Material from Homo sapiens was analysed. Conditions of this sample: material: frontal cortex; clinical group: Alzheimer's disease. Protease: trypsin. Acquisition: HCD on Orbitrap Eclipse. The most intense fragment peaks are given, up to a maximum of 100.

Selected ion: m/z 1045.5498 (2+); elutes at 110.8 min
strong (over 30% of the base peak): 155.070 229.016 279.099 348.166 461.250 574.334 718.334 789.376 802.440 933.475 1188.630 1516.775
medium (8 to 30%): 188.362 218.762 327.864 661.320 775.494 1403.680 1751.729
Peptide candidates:
* [Gln->pyro-Glu]-QVHLLLDMLAAIAGPENSSK | 99%
Formula: C92H152N24O29S
Theoretical neutral mass: 2089.0878 Da
Explained intensity: 70%
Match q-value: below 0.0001
Protein: Autophagy-related protein 2 homolog B (ATG2B, Q96BY7)
Protein positions: 326-345
Organism: Homo sapiens
Order taken from the database: Q1-H3, L9-A11, P15-K20
Assigned peaks:
b3 348.17
b4 461.25
b5 574.33
y6 661.32
y7 718.33
y8 789.38
b7 802.44
b8 933.48
b11 1188.63
y14 1403.68
y15 1516.78